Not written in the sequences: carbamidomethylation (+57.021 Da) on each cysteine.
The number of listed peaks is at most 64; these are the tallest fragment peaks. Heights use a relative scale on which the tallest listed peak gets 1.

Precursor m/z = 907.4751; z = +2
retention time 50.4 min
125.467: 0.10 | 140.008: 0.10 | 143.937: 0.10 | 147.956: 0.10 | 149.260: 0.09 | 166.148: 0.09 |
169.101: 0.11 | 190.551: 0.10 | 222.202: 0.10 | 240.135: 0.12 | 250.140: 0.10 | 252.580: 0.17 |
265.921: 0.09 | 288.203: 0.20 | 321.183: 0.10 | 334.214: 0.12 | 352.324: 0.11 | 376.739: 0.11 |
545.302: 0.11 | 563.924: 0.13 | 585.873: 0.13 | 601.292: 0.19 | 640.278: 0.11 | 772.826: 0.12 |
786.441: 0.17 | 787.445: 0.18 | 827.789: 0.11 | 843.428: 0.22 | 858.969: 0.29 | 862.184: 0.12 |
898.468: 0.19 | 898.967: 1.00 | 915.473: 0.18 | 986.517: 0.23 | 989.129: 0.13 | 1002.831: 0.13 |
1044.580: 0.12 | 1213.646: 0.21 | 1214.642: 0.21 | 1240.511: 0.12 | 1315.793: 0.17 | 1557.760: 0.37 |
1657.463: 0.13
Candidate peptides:
#1 KQSQENLAEQLQELR, probability 0.99
Modified residues: none; Chemical formula: C75H128N24O28; Bonds covered: 8 of 14; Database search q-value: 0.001; Precursor neutral mass: 1812.936 Da
Fragment annotation:
  240.135 b2-NH3+
  288.203 y2+
  545.302 y4+
  601.292 b5+
  786.441 y6+
  843.428 y14++
  898.468 parent-H2O++
  898.967 parent-NH3++
  915.473 y7+
  986.517 y8+
  1213.646 y10+
  1214.642 y10+ M+1
  1557.760 y13+

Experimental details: The specimen is from Schizosaccharomyces pombe. Digestion: trypsin. The instrument was LTQ Orbitrap Elite, and the fragmentation method was HCD.